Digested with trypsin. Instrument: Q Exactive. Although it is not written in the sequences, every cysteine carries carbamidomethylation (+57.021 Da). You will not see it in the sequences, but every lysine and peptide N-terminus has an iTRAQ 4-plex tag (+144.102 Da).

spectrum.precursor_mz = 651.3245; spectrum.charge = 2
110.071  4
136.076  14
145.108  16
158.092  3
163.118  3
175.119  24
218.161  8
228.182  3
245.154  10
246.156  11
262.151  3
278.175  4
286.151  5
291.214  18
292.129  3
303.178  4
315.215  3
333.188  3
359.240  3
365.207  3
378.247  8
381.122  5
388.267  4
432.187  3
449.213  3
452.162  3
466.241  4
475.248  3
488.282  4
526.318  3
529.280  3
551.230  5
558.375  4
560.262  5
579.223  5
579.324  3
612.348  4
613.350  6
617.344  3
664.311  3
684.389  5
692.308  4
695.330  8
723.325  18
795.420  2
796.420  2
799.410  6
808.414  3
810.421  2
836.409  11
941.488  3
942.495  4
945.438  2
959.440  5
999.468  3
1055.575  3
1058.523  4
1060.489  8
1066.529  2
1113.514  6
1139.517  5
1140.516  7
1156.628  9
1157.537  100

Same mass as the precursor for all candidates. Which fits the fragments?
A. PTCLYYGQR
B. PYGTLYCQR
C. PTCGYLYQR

Option C, PTCGYLYQR. b and y ions matched in the spectrum: 6 for A, 5 for B and 11 for C.

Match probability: 0.99
Explained peaks: 175.12 = y1+, 303.18 = y2+, 466.24 = y3+, 579.32 = y4+, 799.41 = y6+, 959.44 = y7+, 1060.49 = y8+, 560.26 = b4+, 723.33 = b5+, 836.41 = b6+, 999.47 = b7+, 158.09 = y1-NH3+, 286.15 = y2-NH3+, 449.21 = y3-NH3+, 315.22 = a2+, 475.25 = a3+, 695.33 = a5+, 808.41 = a6+, 381.12 = int(CGY), 136.08 = immonium Y, 145.11 = cleaved tag